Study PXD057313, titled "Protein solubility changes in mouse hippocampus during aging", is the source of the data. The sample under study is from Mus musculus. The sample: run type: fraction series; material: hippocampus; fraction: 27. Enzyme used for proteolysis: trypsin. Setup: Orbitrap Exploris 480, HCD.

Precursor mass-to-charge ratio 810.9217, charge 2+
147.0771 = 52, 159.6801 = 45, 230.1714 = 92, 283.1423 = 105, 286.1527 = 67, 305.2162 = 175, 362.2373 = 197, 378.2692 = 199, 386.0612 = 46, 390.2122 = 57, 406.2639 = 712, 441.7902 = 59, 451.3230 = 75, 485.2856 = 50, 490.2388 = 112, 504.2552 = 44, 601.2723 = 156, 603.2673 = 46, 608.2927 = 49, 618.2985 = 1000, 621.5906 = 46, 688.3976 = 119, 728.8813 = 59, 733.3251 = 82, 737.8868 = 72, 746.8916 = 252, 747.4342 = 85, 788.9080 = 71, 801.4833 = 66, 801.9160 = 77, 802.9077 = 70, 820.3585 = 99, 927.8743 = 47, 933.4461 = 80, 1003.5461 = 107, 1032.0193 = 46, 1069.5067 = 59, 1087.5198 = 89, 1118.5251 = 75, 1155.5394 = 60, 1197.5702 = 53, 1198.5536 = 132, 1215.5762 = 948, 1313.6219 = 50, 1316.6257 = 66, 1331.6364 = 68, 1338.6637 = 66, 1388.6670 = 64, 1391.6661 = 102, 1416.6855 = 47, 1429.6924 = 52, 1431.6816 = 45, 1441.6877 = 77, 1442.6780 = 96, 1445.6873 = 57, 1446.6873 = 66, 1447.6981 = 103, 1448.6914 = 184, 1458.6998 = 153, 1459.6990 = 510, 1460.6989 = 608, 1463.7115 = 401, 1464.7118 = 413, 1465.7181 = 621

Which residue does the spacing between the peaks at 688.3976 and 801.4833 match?
Taking the difference yields 113.0857, in agreement with leucine or isoleucine (L/I), residue mass 113.0841.

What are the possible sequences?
{"[TMTpro]-TPGQLSDNNSRQ": "high"}

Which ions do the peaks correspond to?
y1 = 147.0771 | int. PGQ = 283.1423 | y2-NH3 = 286.1527 | whole tag = 305.2162 | a1 = 378.2692 | y3 = 390.2122 | b1 = 406.2639 | y4 = 504.2552 | y5-NH3 = 601.2723 | y11²⁺ = 608.2927 | y5 = 618.2985 | b4 = 688.3976 | b11-H2O²⁺ = 728.8813 | y6 = 733.3251 | b11²⁺ = 737.8868 | b5 = 801.4833 | prec-H2O²⁺ = 801.9160 | y7 = 820.3585 | y8 = 933.4461 | b7 = 1003.5461 | y10 = 1118.5251 | y11-H2O = 1197.5702 | y11-NH3 = 1198.5536 | y11 = 1215.5762

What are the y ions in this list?
y1, y3, y4, y5, y6, y7, y8, y10 and y11.

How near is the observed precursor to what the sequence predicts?
theoretical_mz=810.9167; error=+6.2 ppm.

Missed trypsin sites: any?
1 missed: after R11.

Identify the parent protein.
Vacuolar protein sorting-associated protein 26B (Vps26b, Q8C0E2), residues 325 to 336.